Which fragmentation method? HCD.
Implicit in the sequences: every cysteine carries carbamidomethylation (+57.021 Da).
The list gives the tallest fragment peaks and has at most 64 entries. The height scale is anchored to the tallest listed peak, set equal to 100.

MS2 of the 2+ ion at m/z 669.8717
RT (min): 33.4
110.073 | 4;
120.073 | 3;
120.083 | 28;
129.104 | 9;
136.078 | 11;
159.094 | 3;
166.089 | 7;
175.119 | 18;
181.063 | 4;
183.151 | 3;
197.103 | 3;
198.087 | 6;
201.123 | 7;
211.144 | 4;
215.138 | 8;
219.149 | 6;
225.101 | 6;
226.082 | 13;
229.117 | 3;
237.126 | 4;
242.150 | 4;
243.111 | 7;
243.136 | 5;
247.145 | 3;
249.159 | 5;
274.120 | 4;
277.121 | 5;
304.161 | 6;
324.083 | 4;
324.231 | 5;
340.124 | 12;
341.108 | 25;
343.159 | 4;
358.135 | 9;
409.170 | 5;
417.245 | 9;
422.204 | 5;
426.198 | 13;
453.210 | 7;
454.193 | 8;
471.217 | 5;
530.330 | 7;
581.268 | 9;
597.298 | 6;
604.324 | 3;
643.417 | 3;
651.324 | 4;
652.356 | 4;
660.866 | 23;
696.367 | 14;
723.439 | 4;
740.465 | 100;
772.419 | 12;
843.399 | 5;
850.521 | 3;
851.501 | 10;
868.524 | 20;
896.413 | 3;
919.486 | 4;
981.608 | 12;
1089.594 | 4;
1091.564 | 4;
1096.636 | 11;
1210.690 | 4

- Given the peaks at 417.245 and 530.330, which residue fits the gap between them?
  The gap equals 113.085 and corresponds to leucine or isoleucine (L/I), which has a residue mass of 113.084.

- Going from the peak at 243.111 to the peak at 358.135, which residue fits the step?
  That is a gap of 115.024, so it matches aspartate (D) (residue mass 115.027).

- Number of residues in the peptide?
  It contains 11 residues.

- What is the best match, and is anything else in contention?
  QNDLQPLLIER
Confidence: near certain
Alternatives: none in contention

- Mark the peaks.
  y1 175.119, y2 304.161, y3 417.245, y4 530.330, y5 643.417, y6 740.465, y7 868.524, y8 981.608, y9 1096.636, b2 243.111, b3 358.135, b4 471.217, y6-NH3 723.439, y7-H2O 850.521, y7-NH3 851.501, b2-H2O 225.101, b2-NH3 226.082, b3-H2O 340.124, b3-NH3 341.108, b4-H2O 453.210, b4-NH3 454.193, b5-H2O 581.268, parent-H2O 2+ 660.866, internal-DL-CO 201.123, internal-PL 211.144, internal-DL 229.117, internal-LQ 242.150, internal-PLL 324.231, internal-NDL 343.159